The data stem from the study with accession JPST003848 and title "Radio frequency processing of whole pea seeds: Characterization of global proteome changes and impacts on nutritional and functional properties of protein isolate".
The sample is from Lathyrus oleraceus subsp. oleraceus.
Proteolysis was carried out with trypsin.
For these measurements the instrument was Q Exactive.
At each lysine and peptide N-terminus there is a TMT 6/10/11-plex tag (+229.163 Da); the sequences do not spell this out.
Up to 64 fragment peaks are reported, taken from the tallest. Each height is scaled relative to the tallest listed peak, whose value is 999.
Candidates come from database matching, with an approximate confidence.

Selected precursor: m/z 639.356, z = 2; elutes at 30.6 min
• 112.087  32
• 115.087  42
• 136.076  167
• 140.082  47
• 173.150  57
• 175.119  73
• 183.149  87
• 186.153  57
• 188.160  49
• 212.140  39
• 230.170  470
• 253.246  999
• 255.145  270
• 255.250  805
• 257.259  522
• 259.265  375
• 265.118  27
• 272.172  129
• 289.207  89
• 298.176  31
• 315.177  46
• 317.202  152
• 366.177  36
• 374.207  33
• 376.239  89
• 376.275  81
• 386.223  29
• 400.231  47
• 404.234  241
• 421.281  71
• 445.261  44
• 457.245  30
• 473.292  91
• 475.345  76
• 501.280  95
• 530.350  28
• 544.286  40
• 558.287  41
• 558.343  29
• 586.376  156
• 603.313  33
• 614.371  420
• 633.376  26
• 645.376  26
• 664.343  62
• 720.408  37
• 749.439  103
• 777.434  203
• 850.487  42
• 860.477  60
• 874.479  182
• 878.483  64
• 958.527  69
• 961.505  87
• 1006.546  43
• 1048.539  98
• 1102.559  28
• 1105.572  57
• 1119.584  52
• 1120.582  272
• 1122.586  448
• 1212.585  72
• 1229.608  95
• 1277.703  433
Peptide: SSPIYTQPR
Est. probability: 99%
Could also be: none
PTMs: only the fixed ones
Calculated mass: 1276.6978 Da
Stretches of unproven order: P3-I4
Ion assignments: 112.087 -> imm(R-NH3) | 136.076 -> imm(Y) | 175.119 -> y1 | 230.170 -> tag ion | 255.145 -> y2-NH3 | 272.172 -> y2 | 289.207 -> a1 | 298.176 -> internal SPI | 317.202 -> b1 | 374.207 -> internal PIY | 376.239 -> a2 | 386.223 -> b2-H2O | 400.231 -> y3 | 404.234 -> b2 | 473.292 -> a3 | 586.376 -> a4 | 603.313 -> internal PIYTQ | 614.371 -> b4 | 664.343 -> y5 | 749.439 -> a5 | 777.434 -> b5 | 850.487 -> a6 | 860.477 -> b6-H2O | 874.479 -> y7 | 878.483 -> b6 | 961.505 -> y8 | 1006.546 -> b7 | 1277.703 -> precursor